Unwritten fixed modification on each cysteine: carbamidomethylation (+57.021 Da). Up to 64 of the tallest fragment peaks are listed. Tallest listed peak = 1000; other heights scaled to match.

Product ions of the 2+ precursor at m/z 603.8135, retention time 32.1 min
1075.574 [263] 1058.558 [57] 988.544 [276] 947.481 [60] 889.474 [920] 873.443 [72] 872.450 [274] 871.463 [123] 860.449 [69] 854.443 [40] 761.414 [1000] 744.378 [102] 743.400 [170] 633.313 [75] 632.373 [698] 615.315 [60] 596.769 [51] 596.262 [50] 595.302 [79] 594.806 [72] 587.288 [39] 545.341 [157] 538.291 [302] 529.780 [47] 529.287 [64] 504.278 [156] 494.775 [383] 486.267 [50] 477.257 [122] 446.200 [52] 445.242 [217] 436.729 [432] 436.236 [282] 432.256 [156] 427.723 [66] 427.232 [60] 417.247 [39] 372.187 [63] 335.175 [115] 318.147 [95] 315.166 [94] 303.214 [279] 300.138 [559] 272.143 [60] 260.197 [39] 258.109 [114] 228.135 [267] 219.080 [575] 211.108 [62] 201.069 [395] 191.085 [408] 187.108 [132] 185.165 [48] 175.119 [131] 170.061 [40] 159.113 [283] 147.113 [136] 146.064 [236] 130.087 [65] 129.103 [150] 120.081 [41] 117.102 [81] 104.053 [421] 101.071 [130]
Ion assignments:
147.11  y1
303.21  y2
432.26  y3
545.34  y4
632.37  y5
761.41  y6
889.47  y7
445.24  y7++
988.54  y8
494.78  y8++
1075.57  y9
538.29  y9++
219.08  b2
318.15  b3
129.10  y1-H2O
130.09  y1-NH3
743.40  y6-H2O
871.46  y7-H2O
872.45  y7-NH3
436.24  y7-H2O++
436.73  y7-NH3++
529.29  y9-H2O++
529.78  y9-NH3++
201.07  b2-H2O
300.14  b3-H2O
191.09  a2
594.81  precursor-H2O++
595.30  precursor-NH3++
159.11  internal-SV-CO
187.11  internal-SV
228.14  internal-VQ
258.11  internal-QE
315.17  internal-SVQ
486.27  internal-SLER
101.07  immonium Q
104.05  immonium M
Shortlist:
1) MSVQESLERK (prob. 0.99)
Mods: none | Molecular formula: C49H87N15O18S | Monoisotopic mass: 1205.6074 Da | Explained intensity: 83% | Source protein: Glutamate dehydrogenase 1, mitochondrial (GLUD1, P00367) | Location: 468-477 | Taxon: Homo sapiens | Order not fixed by the main ion series: none

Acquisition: The sample originates from Homo sapiens. Peptide fragmentation: HCD.